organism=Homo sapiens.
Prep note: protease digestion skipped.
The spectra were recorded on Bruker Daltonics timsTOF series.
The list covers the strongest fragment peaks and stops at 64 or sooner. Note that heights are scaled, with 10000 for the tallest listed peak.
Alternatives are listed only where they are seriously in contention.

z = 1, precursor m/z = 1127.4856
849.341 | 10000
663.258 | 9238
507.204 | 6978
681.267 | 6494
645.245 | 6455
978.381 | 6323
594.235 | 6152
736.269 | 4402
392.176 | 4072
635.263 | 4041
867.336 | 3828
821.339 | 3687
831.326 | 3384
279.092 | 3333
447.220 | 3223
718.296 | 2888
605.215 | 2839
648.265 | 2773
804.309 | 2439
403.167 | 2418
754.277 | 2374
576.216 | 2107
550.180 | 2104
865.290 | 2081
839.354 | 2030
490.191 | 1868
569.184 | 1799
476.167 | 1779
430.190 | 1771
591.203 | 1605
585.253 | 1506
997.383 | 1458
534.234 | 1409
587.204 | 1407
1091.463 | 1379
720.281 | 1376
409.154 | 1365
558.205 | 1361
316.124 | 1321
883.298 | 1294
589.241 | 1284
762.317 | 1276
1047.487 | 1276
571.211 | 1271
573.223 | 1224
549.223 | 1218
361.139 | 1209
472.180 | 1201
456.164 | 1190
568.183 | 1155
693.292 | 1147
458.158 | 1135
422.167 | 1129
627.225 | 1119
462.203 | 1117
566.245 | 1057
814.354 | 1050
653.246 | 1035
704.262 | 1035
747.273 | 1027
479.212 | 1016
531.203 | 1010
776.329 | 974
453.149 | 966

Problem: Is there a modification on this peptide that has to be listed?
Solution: None to report.

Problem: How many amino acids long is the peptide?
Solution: A total of 9 residues.

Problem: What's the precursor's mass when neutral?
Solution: 1126.478 Da, from (m/z − 1.00728) × 1.

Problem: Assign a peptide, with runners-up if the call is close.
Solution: DYIDSSWEL - 0.99

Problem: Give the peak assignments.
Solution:
y3 447.220
b2 279.092
b3 392.176
b4 507.204
b5 594.235
b6 681.267
b7 867.336
y6-H2O 718.296
b6-H2O 663.258
b7-H2O 849.341
b8-H2O 978.381
a4 479.212
a5 566.245
a7 839.354
int. WE 316.124
int. DSSW 476.167
int. SSWE 490.191

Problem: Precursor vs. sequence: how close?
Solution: theoretical_mz=1127.4891; error=-3.1 ppm.

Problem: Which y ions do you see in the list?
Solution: y3.